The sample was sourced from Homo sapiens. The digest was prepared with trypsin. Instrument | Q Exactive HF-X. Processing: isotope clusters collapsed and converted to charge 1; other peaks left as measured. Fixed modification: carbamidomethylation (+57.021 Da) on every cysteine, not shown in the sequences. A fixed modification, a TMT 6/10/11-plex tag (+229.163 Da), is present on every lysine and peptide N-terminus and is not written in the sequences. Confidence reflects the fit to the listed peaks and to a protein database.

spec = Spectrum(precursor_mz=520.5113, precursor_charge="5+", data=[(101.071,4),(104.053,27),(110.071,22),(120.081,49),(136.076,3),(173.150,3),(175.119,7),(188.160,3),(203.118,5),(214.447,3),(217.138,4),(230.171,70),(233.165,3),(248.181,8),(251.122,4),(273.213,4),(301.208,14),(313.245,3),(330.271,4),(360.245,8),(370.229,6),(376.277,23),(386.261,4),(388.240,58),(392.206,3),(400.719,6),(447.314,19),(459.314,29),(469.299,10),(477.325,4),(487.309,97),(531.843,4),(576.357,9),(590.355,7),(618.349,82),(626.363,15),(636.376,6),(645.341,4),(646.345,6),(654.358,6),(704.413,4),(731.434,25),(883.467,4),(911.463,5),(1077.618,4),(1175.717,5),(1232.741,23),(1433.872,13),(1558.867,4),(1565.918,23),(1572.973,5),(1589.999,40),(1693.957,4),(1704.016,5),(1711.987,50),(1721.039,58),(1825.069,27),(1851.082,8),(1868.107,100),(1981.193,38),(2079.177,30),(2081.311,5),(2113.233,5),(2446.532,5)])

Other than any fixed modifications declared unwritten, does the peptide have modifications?
Negative.

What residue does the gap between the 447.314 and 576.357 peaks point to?
A residue mass of 129.043, that of glutamate (E), matches the observed gap of 129.043.

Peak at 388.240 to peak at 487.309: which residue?
Spacing 99.069 -> valine (V), residue mass 99.068.

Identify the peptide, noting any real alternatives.
ASVMLFMKGNKQEAK
Certainty: almost certain
Other contenders: none in contention

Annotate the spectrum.
m/z 1868.107: y10
m/z 487.309: b3
m/z 618.349: b4
m/z 230.171: whole tag
m/z 1721.039: y9
m/z 388.240: b2
m/z 120.081: F immonium
m/z 1589.999: y8
m/z 1981.193: y11
m/z 459.314: a3
m/z 104.053: M immonium
m/z 731.434: b5
m/z 1232.741: y7
m/z 376.277: y1
m/z 447.314: y2
m/z 301.208: b1
m/z 469.299: b3-H2O
m/z 576.357: y3
m/z 1851.082: y10-NH3
m/z 360.245: a2
m/z 590.355: a4
m/z 636.376: FMK internal
m/z 370.229: b2-H2O
m/z 1175.717: y6
m/z 1704.016: y9-NH3
m/z 1572.973: y8-NH3
m/z 273.213: a1
m/z 704.413: y4
m/z 101.071: Q immonium